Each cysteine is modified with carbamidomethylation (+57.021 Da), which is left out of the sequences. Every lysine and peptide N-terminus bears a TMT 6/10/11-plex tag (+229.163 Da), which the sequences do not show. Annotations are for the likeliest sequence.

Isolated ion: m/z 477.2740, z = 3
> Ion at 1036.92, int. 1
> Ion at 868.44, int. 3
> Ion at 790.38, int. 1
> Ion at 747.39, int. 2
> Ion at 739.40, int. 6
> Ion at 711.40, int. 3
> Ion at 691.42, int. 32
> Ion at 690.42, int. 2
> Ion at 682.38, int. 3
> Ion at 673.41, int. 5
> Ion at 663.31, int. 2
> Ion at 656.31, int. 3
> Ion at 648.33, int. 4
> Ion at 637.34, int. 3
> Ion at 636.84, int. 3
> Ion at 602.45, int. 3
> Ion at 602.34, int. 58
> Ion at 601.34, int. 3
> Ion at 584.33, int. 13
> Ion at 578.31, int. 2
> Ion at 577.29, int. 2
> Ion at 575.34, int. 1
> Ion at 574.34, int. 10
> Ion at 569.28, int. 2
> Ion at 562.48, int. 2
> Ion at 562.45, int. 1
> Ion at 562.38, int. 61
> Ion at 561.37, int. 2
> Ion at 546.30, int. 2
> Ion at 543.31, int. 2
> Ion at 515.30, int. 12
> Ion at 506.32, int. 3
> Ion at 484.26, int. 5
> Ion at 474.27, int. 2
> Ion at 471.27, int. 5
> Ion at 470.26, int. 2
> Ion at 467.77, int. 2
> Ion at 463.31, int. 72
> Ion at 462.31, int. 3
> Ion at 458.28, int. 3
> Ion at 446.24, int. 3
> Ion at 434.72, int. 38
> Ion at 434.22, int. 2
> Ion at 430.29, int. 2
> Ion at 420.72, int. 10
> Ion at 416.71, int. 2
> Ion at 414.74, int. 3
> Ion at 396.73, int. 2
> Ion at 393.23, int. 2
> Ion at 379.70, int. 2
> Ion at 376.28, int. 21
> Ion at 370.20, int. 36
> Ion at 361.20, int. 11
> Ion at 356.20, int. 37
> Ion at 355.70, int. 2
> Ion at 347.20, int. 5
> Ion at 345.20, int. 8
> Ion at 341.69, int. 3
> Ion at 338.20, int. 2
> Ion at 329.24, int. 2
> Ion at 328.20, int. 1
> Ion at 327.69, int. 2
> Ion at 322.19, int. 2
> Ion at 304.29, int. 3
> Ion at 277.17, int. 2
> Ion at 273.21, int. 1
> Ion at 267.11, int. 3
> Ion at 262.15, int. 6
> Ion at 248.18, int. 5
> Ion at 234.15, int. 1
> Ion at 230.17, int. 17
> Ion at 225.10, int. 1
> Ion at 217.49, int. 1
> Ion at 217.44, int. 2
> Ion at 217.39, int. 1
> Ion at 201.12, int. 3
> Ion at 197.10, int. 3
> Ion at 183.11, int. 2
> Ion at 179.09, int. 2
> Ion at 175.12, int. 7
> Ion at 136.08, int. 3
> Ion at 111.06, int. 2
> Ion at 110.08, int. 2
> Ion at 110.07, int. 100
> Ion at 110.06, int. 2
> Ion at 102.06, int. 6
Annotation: [(102.06, "Imm-E"), (110.07, "Imm-H"), (197.10, "SH-CO internal"), (225.10, "SH internal"), (230.17, "cleaved tag"), (267.11, "HE internal"), (345.20, "b1"), (361.20, "b5-H2O++"), (370.20, "b5++"), (376.28, "y1"), (414.74, "y5++"), (430.29, "a2"), (434.72, "b6++"), (458.28, "b2"), (463.31, "y2"), (471.27, "prec-H2O+++"), (484.26, "b7++"), (515.30, "b3"), (543.31, "y8++"), (562.38, "y3"), (574.34, "a4"), (584.33, "b4-H2O"), (602.34, "b4"), (673.41, "y4-H2O"), (691.42, "y4"), (711.40, "a5"), (739.40, "b5"), (868.44, "b6")]
First choice: DLGSHEVSK
Match confidence: confident
Competing matches: none
Chemical formula: C56[13C]8H106N14[15N]2O20
Theoretical neutral mass: 1428.7978 Da
Error: +1.6 ppm
Matched intensity: 75%
Cleavages seen: 8 of 8
Residues whose order the peaks leave open: none

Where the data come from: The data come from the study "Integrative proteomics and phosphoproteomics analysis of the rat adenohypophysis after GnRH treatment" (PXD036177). Sample species: Rattus norvegicus. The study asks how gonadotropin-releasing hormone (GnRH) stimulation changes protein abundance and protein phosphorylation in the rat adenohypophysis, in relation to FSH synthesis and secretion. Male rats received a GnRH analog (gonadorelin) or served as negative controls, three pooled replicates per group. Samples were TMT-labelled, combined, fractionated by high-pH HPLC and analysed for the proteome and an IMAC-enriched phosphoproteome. Conditions of this sample: material: adenohypophysis; multiplexed conditions: negative control and GnRH (gonadorelin) treated. Proteolysis: trypsin. Instrument: Q Exactive HF, HCD.